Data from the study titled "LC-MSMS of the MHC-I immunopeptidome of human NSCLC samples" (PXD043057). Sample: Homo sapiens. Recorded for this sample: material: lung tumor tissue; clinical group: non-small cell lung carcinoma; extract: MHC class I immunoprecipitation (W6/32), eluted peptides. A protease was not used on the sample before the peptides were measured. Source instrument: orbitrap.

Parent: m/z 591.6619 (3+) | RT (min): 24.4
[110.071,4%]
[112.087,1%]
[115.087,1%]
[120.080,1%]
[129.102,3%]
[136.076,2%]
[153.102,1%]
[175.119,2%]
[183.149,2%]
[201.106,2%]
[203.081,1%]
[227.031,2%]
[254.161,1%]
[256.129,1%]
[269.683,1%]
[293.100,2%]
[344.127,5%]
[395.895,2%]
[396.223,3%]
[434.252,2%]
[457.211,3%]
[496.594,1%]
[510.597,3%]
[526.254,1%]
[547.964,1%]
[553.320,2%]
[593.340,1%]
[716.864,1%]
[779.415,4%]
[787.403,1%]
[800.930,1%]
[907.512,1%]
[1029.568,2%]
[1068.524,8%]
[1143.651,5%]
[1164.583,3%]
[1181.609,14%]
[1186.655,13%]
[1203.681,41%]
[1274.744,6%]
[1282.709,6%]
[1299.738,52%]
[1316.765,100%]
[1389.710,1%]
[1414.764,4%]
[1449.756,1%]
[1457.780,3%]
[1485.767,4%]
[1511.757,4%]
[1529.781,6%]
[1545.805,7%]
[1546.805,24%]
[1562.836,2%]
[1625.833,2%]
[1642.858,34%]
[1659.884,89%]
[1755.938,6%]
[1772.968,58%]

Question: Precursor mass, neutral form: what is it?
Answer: Multiplying (m/z − 1.00728) by 3 gives a neutral mass of 1771.964 Da.

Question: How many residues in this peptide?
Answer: 14 residues.

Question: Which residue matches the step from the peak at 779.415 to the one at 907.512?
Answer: The gap comes to 128.097. The residue that fits is lysine (K), residue mass 128.095.

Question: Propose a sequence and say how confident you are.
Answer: IPMDPRRKPEQHRL
Estimated confidence: confident, 99%

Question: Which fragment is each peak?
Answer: 553.320 = y4 | 779.415 = y6 | 907.512 = y7 | 1316.765 = y10 | 1562.836 = y12 | 1659.884 = y13 | 457.211 = b4 | 1485.767 = b12 | 1299.738 = y10-NH3 | 1414.764 = y11-NH3 | 1545.805 = y12-NH3 | 1642.858 = y13-NH3 | 183.149 = a2 | 1457.780 = a12 | 1772.968 = p | 254.161 = internal PR | 344.127 = internal PMD | 110.071 = Imm-H | 112.087 = Imm-R-NH3

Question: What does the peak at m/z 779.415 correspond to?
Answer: m/z 779.415 = y6; the last 6 residues (PEQHRL), charge 1+.